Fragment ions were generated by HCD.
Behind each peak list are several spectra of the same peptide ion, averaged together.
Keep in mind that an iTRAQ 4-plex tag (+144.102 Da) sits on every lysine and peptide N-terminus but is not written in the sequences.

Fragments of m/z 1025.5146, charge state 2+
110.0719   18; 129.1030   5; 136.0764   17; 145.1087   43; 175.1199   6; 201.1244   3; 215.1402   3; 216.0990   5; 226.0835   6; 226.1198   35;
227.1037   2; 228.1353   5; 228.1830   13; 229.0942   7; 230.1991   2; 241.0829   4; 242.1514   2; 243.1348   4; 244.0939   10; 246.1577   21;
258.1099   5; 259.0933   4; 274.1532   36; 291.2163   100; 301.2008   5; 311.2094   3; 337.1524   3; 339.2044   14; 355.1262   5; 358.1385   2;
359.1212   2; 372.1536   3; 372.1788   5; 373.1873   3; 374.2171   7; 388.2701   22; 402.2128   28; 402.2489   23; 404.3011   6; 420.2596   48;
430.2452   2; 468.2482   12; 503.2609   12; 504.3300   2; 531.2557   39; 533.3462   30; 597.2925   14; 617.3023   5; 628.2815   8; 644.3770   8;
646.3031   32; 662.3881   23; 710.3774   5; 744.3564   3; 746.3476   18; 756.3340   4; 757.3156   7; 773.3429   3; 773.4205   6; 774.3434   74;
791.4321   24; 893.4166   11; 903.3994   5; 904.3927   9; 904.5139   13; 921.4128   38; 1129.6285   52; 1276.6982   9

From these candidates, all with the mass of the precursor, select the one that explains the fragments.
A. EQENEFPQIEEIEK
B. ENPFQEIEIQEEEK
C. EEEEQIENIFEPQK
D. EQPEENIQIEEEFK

Pick A, EQENEFPQIEEIEK.

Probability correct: 99%
Interpreted peaks: whole tag = 145.1087 | int IE-CO = 215.1402 | int EN-CO = 216.0990 | int EN-H2O = 226.0835 | int PQ = 226.1198 | int EE-H2O = 241.0829 | int QI = 242.1514 | int IE = 243.1348 | int EN = 244.0939 | a1 = 246.1577 | int QE = 258.1099 | int EE = 259.0933 | b1 = 274.1532 | y1 = 291.2163 | int PQI = 339.2044 | int QEN = 372.1536 | int IEE = 372.1788 | int FPQ = 373.1873 | a2 = 374.2171 | b2 = 402.2128 | y2-H2O = 402.2489 | y2 = 420.2596 | int PQIE = 468.2482 | a3 = 503.2609 | b3 = 531.2557 | y3 = 533.3462 | int PQIEE = 597.2925 | y4-H2O = 644.3770 | y4 = 662.3881 | int PQIEEI = 710.3774 | a5 = 746.3476 | b5-H2O = 756.3340 | b5-NH3 = 757.3156 | y5-H2O = 773.4205 | b5 = 774.3434 | y5 = 791.4321 | a6 = 893.4166 | b6-H2O = 903.3994 | b6-NH3 = 904.3927 | y6 = 904.5139 | b6 = 921.4128 | y8 = 1129.6285 | y9 = 1276.6982